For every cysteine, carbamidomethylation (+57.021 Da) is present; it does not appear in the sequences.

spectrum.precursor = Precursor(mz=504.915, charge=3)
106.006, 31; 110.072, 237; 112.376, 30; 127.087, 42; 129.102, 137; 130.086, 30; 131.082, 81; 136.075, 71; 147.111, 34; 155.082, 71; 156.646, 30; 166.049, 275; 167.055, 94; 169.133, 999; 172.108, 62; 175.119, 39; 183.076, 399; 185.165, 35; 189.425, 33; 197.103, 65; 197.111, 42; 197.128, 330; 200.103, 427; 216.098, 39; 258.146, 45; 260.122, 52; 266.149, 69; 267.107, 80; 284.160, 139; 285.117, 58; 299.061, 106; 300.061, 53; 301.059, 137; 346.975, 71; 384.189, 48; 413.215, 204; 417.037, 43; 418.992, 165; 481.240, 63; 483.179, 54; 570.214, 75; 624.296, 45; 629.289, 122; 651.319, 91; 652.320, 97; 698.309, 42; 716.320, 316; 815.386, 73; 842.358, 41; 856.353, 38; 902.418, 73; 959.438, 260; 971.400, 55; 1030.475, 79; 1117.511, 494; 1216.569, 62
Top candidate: AQPVSAGSVSSEHEK
Confidence: 0.99
Elemental formula: C62H101N19O25; Share of listed intensity explained: 69%; Bonds covered: 11 of 14; Residues whose order the peaks leave open: A1-Q2, S11-E12, H13-E14
Fragment ions:
int. PV-28	169.133
y11	1117.511
b2	200.103
b2-17	183.076
int. PV	197.128
y6	716.320
y9	959.438
Imm-H	110.072
y3	413.215
int. PVS	284.160
y1-18	129.102
y5	629.289
int. EH	267.107
y10	1030.475
y7	815.386
y8	902.418
int. PVS-18	266.149
y12	1216.569
a2	172.108
int. SEHE	483.179
y2-18	258.146
y6-18	698.309
int. SAG	216.098
y1	147.111
y1-17	130.086

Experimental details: Proteolysis was carried out with trypsin. Instrument = Q Exactive; fragmentation = HCD.